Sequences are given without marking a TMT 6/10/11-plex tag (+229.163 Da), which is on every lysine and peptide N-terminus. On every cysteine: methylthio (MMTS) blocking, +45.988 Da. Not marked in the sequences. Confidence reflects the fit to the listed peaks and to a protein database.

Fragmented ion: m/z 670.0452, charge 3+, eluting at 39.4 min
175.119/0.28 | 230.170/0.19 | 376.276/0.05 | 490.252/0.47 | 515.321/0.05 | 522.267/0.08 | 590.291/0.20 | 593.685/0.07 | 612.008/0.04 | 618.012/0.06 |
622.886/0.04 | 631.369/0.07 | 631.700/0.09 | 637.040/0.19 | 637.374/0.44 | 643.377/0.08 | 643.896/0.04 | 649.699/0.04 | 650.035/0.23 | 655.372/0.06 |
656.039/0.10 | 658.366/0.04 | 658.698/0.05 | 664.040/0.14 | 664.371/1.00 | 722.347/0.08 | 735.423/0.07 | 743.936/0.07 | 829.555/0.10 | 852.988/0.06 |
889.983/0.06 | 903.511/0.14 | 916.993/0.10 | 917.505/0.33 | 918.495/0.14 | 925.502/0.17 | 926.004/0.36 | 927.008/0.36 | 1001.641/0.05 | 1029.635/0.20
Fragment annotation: 175.119 [y1 +R], 522.267 [y4 +FAE], 722.347 [y6 +AE], 490.252 [y8++ +TR], 590.291 [y10++ +AE], 829.555 [b3 +LKE], 1029.635 [b5 +AE], 515.321 [b5++], 643.896 [b7++ +TR], 743.936 [b9++ +AE], 852.988 [b11++ +FA], 917.505 [b12++ +E], 735.423 [b9-NH3++], 1001.641 [a5], 664.040 [p-H2O+++], 664.371 [p-NH3+++], 230.170 [cleaved tag]
Best match: LKEAETRAEFAER
Match confidence: 99%
Modified residues: only the fixed ones; Formula: C82[13C]8H148N22[15N]2O27; Theoretical neutral mass: 2007.1155 Da; Error: -0.9 ppm; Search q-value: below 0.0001

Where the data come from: The sample was prepared from Mus musculus. The sample: strain: C57BL/6J; material: quadriceps muscle; extract: TiO2 phosphopeptide enrichment (acetyl-lysine flow-through); sex: female; mixed groups: young, aged, aged + Corylin, pooled reference. The digestion used trypsin. Run on Orbitrap Fusion Lumos.